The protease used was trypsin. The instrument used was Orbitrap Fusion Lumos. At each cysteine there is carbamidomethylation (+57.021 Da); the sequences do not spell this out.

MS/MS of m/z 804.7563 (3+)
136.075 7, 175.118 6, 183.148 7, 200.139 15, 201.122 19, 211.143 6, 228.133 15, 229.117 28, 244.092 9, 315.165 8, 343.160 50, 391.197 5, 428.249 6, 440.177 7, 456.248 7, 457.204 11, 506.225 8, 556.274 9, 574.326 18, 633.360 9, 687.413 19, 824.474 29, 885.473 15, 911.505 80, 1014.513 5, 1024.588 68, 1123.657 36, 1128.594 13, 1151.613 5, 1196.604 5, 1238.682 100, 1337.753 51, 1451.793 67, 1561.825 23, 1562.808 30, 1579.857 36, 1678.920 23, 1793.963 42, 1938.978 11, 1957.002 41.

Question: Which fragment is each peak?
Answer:
m/z 175.12: y(1) +R
m/z 574.33: y(5)
m/z 687.41: y(6) +I
m/z 824.47: y(7) +H
m/z 911.51: y(8) +S
m/z 1024.59: y(9) +I
m/z 1123.66: y(10) +V
m/z 1238.68: y(11) +D
m/z 1337.75: y(12) +V
m/z 1451.79: y(13) +N
m/z 1579.86: y(14) +Q
m/z 1678.92: y(15) +V
m/z 1793.96: y(16) +D
m/z 1957.00: y(17) +Y
m/z 229.12: b(2) +VE
m/z 343.16: b(3) +N
m/z 456.25: b(4) +L
m/z 201.12: a(2)
m/z 315.17: a(3)
m/z 428.25: a(4)
m/z 200.14: internal NL-CO
m/z 228.13: internal NL
m/z 244.09: internal EN
m/z 391.20: internal NLY
m/z 457.20: internal DVQN
m/z 506.23: internal NLYD
m/z 136.08: immonium Y

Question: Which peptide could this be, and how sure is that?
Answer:
  VENLYDVQNVDVISHINTALR (almost certain, 99%)

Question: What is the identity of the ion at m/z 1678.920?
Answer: The signal at m/z 1678.920 corresponds to y(15), namely the last 15 residues (VQNVDVISHINTALR), charge 1+.

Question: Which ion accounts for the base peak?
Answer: The ion at m/z 1238.682 is y(11), corresponding to the last 11 residues (DVISHINTALR), charge 1+.

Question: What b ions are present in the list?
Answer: b2, b3 and b4.